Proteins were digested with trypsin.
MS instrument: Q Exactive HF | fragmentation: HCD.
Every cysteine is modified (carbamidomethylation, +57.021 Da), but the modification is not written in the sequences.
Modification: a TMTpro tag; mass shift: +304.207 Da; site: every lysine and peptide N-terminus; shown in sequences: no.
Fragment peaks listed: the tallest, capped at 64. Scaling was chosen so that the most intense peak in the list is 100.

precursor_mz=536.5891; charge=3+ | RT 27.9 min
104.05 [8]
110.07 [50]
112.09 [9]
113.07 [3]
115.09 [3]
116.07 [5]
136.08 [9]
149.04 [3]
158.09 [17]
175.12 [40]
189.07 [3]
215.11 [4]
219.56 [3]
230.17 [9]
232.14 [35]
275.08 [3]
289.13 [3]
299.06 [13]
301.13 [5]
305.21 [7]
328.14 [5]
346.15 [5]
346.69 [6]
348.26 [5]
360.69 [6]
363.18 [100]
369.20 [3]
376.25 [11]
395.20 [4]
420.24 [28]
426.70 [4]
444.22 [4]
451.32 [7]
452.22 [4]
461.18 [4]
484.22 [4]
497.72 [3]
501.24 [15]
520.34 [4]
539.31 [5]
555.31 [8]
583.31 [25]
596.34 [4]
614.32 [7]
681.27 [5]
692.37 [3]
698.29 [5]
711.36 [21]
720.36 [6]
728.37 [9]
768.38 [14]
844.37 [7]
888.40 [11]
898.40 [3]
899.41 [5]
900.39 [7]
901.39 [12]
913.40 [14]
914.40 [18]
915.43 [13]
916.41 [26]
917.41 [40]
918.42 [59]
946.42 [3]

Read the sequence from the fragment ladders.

Given a precursor m/z of 536.5891 and a charge of 3+, the neutral mass equals 1606.745 Da.

In the y series, reading runs from the C-terminus and begins at water plus a proton (19.018):
y1 175.12: +156.10 = R
y2 232.14: +57.02 = G
y4 444.22: +212.08 = a gap, perhaps D + P
y5 501.24: +57.02 = G
y6 614.32: +113.08 = L/I
y7 728.37: +114.05 = N
y8 888.40: +160.03 = C(+57.02)
End of the y ladder to MH+: 719.35 = an open gap

b fragments, read from the N-terminus, starting with one proton (1.007):
b1 420.24: +419.23 = D with the terminal +304.21
b2 583.31: +163.07 = Y
b3 720.36: +137.05 = H

So far the sequence reads DYHCNLG{212.08}GR, with masses in place of the unread parts. L stands for leucine or isoleucine, which have the same mass.

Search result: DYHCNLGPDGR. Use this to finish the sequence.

Gap 212.08 -> PD (212.080)
Total: 1606.748 Da calculated, 1606.745 Da from the precursor.

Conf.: high
Peak assignments: 110.07 immonium H; 112.09 immonium R-NH3; 136.08 immonium Y; 158.09 y(1)-NH3+; 175.12 y(1)+; 215.11 y(2)-NH3+; 232.14 y(2)+; 305.21 whole tag; 360.69 b(3)++; 420.24 b(1)+; 444.22 y(4)+; 484.22 y(5)-NH3+; 497.72 b(5)++; 501.24 y(5)+; 555.31 a(2)+; 583.31 b(2)+; 614.32 y(6)+; 692.37 a(3)+; 720.36 b(3)+; 728.37 y(7)+; 888.40 y(8)+